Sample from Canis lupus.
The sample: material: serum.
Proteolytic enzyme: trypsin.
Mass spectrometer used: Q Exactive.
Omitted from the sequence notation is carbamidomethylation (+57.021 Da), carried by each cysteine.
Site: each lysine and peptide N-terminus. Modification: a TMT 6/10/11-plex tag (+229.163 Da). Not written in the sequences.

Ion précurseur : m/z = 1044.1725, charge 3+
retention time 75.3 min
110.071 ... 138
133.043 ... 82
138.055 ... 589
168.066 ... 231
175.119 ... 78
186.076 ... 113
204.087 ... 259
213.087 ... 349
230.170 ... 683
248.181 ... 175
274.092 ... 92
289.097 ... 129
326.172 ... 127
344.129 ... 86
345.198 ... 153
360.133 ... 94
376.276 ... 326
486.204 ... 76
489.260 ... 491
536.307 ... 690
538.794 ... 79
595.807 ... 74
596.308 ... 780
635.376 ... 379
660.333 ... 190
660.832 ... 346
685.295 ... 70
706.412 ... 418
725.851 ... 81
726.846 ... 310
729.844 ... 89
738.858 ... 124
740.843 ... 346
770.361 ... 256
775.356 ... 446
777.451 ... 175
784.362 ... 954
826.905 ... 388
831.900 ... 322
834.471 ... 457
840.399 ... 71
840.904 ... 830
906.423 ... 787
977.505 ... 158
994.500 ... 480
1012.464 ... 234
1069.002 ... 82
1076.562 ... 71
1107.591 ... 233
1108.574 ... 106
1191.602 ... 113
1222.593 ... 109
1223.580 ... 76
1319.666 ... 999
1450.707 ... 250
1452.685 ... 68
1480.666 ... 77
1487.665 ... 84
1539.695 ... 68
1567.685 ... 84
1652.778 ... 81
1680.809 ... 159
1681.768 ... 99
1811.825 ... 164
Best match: DCKDVDECSIMPDICGAAVCK (99%)
Modified residues: only the fixed ones
Molecular formula: C120[13C]12H219N30[15N]3O43S5
Theoretical neutral mass: 3129.4882 Da
Precursor error: +2.4 ppm
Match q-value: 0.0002
Measured neutral mass: 3129.496 Da
Annotated peaks: 376.276 y1; 536.307 y2; 635.376 y3; 706.412 y4; 777.451 y5; 834.471 y6; 994.500 y7; 1107.591 y8; 1319.666 y10; 660.333 y10(2+); 1450.707 y11; 725.851 y11(2+); 345.198 b1; 977.505 b4; 489.260 b4(2+); 538.794 b5(2+); 1191.602 b6; 596.308 b6(2+); 660.832 b7(2+); 740.843 b8(2+); 784.362 b9(2+); 1680.809 b10; 840.904 b10(2+); 1811.825 b11; 906.423 b11(2+); 1012.464 b13(2+); 1069.002 b14(2+); 775.356 b9-H2O(2+); 831.900 b10-H2O(2+); 213.087 int PD; 289.097 int CGA; 326.172 int PDI; 344.129 int MPD; 360.133 int CGAA; 486.204 int PDIC; 133.043 C(cam) immonium; 230.170 intact tag